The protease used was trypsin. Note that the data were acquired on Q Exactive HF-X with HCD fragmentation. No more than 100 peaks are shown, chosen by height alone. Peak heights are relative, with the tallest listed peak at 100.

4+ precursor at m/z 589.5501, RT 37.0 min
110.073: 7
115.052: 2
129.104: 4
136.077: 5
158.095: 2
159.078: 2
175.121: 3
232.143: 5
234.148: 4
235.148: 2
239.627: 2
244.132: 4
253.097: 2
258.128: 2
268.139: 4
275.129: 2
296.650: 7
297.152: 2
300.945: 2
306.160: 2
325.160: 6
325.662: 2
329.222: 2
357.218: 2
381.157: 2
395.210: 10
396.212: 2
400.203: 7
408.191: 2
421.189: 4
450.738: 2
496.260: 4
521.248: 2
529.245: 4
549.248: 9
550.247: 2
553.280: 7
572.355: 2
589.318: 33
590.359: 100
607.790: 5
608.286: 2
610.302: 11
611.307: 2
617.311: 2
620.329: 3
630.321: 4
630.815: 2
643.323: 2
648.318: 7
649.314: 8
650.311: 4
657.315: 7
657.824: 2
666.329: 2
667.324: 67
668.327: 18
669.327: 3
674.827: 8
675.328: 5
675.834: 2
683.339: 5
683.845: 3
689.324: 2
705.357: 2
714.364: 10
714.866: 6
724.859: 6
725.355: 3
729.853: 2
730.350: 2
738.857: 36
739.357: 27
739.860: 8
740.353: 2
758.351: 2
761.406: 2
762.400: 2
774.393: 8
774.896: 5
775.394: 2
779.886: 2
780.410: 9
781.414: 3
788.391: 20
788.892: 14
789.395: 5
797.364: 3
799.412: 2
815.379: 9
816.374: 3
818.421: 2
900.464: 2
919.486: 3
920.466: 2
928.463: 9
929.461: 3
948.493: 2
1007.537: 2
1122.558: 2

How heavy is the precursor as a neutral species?
2354.171 Da = 4 × (m/z − 1.00728).

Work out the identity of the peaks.
110.073: imm(H) | 115.052: GG internal | 136.077: imm(Y) | 158.095: y1-NH3 | 159.078: TG internal | 175.121: y1 | 232.143: y2 | 235.148: a2 | 239.627: y4-H2O^2 | 253.097: HD internal | 268.139: y5-H2O^2 | 296.650: y6-H2O^2 | 297.152: y6-H2O^2 M+1 | 306.160: PAH internal | 325.160: y7-H2O^2 | 325.662: y7-H2O^2 M+1 | 381.157: HDQ internal | 395.210: y3 | 396.212: y3 M+1 | 400.203: b3 | 408.191: b7^2 | 421.189: PAHD internal | 496.260: y4 | 529.245: b4 | 549.248: PAHDQ internal | 550.247: PAHDQ internal M+1 | 553.280: y5 | 610.302: y6 | 611.307: y6 M+1 | 617.311: b11^2 | 630.321: y12^2 | 648.318: PAHDQV internal | 649.314: y7-H2O | 650.311: y7-H2O M+1 | 667.324: y7 | 668.327: y7 M+1 | 669.327: y7 M+2 | 674.827: b12^2 | 675.328: b12^2 M+1 | 675.834: b12^2 M+2 | 705.357: y14-H2O^2 | 714.364: y14^2 | 714.866: y14^2 M+1 | 729.853: b13-H2O^2 | 730.350: b13-NH3^2 | 738.857: b13^2 | 739.357: b13^2 M+1 | 739.860: b13^2 M+2 | 758.351: b6 | 762.400: y8-H2O | 780.410: y8 | 781.414: y8 M+1 | 788.391: b14^2 | 788.892: b14^2 M+1 | 789.395: b14^2 M+2 | 797.364: b7-H2O | 799.412: y16^2 | 815.379: b7 | 900.464: a8 | 928.463: b8 | 929.461: b8 M+1 | 1007.537: y10 | 1122.558: y11

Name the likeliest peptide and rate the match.
VYHEQTGLPAHDQVIGGGTYGR 0.99

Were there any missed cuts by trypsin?
No.

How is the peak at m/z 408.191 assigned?
m/z 408.191 corresponds to b7^2, i.e. the first 7 residues (VYHEQTG), charge 2+.